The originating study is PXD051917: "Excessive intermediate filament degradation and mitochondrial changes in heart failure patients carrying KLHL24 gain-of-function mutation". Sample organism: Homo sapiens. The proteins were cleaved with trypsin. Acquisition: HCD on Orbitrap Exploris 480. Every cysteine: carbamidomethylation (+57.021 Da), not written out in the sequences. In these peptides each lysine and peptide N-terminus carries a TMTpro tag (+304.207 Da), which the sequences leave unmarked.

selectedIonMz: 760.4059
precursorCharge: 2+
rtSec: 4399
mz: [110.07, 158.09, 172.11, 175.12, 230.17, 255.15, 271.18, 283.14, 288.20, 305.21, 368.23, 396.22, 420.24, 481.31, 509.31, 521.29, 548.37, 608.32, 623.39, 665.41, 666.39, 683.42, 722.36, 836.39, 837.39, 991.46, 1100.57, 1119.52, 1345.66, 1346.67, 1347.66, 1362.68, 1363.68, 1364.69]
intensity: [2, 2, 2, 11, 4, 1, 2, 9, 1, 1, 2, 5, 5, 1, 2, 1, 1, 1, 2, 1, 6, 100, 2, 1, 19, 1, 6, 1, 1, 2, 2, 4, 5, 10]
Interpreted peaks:
| m/z | ion |
|---|---|
| 175.12 | y(1) +R |
| 288.20 | y(2) +L |
| 683.42 | y(6) |
| 1100.57 | y(10) |
| 420.24 | b(1) +D |
| 521.29 | b(2) +T |
| 608.32 | b(3) +S |
| 722.36 | b(4) +N |
| 837.39 | b(5) +D |
| 991.46 | b(7) +PG |
| 1119.52 | b(8) +Q |
| 158.09 | y(1)-NH3 |
| 271.18 | y(2)-NH3 |
| 666.39 | y(6)-NH3 |
| 283.14 | PGQ internal |
| 396.22 | PGQL internal |
| 509.31 | PGQLL internal |
| 305.21 | tag ion |
ID: DTSNDPGQLLR 0.99
Chemical formula: C57[13C]7H107N17[15N]2O23
Calculated monoisotopic mass: 1518.7963 Da
Precursor mass error: +0.6 ppm
Matched intensity: 81%
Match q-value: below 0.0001
Observed mass: 1518.797 Da